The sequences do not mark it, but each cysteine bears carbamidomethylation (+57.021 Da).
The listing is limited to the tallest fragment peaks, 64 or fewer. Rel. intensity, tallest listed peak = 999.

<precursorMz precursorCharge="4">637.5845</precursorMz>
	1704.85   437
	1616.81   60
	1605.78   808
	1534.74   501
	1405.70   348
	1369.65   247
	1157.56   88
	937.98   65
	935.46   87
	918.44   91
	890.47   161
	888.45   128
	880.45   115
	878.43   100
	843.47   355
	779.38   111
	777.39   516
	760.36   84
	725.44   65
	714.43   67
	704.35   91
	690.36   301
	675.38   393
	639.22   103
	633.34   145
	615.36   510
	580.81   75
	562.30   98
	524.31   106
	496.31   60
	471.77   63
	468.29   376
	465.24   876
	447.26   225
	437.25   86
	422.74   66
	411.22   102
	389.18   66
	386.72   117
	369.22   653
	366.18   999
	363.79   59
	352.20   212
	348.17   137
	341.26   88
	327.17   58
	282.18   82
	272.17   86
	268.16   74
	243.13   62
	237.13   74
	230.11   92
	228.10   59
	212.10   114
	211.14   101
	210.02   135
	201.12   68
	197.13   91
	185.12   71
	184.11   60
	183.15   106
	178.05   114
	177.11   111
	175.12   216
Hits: unknown
Precursor neutral mass: 2546.309 Da

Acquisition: Origin (species): Mus musculus. Protein cleavage by trypsin. The mass spectrometer used for acquisition was Q Exactive HF. Peaks come from MaxQuant's processed lists, in which most multiply charged fragments are given as 1+.